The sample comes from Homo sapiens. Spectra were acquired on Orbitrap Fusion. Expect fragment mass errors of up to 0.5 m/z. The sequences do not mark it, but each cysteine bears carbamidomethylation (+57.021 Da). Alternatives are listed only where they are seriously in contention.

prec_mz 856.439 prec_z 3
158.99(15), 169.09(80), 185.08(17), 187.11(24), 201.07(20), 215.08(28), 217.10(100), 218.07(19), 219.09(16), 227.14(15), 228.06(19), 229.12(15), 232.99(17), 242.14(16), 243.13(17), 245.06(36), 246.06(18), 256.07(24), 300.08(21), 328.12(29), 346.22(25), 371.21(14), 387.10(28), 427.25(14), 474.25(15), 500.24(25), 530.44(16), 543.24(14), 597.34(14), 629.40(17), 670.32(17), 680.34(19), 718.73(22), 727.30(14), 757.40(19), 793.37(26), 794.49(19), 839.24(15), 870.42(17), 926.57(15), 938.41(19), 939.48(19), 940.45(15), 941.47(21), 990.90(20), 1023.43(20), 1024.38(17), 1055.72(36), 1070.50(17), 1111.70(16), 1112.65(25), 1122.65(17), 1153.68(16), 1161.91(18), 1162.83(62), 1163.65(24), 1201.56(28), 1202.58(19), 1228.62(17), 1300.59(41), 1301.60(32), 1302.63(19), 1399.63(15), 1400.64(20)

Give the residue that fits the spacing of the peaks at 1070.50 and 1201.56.
The spacing of 131.06 matches methionine (M), whose residue mass is 131.04.

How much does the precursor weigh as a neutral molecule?
With 1.00728 as the proton mass, (m/z − 1.00728) × 3 = 2566.295 Da.

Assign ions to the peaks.
256.07 is y2+ +TK(+8), 387.10 is y3+ +M, 500.24 is y4+ +L, 629.40 is y5+ +E, 757.40 is y6+ +Q, 870.42 is y7+ +I, 941.47 is y8+ +A, 1070.50 is y9+ +E, 1201.56 is y10+ +M, 1300.59 is y11+ +V, 1399.63 is y12+ +V, 990.90 is y17++, 1111.70 is y19++ +LE, 1161.91 is y20++ +T, 245.06 is b2+ +IM, 346.22 is b3+ +T, 227.14 is b2-H2O+, 328.12 is b3-H2O+, 217.10 is a2+, 1202.58 is y10+ isotope, 1301.60 is y11+ isotope

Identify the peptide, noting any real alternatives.
IMTLEESVQHVVMEAIQELMTK(+8)
Match confidence: 99%
Other candidates: none found